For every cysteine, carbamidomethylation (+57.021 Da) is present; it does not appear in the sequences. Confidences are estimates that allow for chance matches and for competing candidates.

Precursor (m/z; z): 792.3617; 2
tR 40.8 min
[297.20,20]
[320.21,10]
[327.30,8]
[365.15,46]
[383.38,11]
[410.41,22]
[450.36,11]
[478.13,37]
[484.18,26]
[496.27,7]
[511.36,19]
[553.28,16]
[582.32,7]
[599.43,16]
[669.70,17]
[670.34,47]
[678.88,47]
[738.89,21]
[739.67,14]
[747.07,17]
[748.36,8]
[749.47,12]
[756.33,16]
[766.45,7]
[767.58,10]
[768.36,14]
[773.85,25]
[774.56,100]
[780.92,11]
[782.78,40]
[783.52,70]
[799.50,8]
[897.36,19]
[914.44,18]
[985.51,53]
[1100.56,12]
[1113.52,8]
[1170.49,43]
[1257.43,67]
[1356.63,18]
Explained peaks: 783.52 precursor-H2O++, 1257.43 y11, 985.51 y8, 670.34 y6, 678.88 y12++, 1170.49 y10, 484.18 y4, 897.36 b8-NH3, 914.44 b8, 1356.63 y12, 599.43 b6, 768.36 b7-NH3, 1100.56 b10, 767.58 b7-H2O, 327.30 b3, 1113.52 y9, 799.50 y7, 582.32 b6-NH3
Possible sequences: {"INVSGQWEGECNGK[Label:13C(6)]": "99%"}
Mods: a heavy SILAC label on K14 | Calculated monoisotopic mass: 1582.7141 Da | Mass error: -3.3 ppm | Bonds covered: 8 of 13 | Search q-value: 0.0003 | Protein: Adapter molecule crk (Crk, Q64010) | Taxon: Mus musculus

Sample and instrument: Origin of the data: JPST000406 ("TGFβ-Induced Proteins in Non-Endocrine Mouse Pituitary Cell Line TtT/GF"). The biological source of the sample is Mus musculus. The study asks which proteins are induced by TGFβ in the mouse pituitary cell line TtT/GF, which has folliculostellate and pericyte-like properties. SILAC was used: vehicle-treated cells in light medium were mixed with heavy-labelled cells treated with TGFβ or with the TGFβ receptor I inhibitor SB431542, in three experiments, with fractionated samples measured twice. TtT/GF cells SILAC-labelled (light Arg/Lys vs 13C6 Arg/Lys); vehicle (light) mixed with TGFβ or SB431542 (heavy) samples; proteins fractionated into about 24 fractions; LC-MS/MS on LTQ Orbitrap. The protein sample was treated with trypsin for digestion. The spectra were recorded on LTQ Orbitrap. Low-resolution MS/MS; allow 0.5 m/z on fragment masses.